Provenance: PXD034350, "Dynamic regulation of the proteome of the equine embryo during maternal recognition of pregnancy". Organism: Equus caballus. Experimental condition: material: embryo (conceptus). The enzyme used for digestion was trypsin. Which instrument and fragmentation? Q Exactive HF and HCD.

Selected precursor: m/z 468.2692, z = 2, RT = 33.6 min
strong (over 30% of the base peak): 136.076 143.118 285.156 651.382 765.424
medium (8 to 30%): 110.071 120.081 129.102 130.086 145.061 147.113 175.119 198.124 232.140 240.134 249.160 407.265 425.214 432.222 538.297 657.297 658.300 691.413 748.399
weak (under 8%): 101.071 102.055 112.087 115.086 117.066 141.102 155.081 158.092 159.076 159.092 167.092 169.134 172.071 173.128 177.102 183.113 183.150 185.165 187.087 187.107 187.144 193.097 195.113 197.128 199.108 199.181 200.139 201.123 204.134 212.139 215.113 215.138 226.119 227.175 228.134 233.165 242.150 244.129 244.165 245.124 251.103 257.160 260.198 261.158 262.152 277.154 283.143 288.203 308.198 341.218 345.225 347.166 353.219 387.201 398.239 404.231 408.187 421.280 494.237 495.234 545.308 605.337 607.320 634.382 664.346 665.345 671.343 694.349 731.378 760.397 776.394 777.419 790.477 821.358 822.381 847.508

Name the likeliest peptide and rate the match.
(+57.02)-INLLYSR, 0.90

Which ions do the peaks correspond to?
175.119 y1 | 262.152 y2 | 425.214 y3 | 538.297 y4 | 651.382 y5 | 765.424 y6 | 285.156 b2 | 398.239 b3 | 158.092 y1-17 | 245.124 y2-17 | 408.187 y3-17 | 748.399 y6-17 | 143.118 a1 | 257.160 a2 | 199.181 int LL-28 | 200.139 int NL-28 | 227.175 int LL | 228.134 int NL | 249.160 int LY-28 | 251.103 int YS | 277.154 int LY | 341.218 int NLL | 112.087 imm R-17 | 136.076 imm Y

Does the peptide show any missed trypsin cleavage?
Missed sites: 0.

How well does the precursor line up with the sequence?
The computed m/z is 468.2691; the error is therefore +0.2 ppm.

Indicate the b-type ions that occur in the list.
b2 and b3.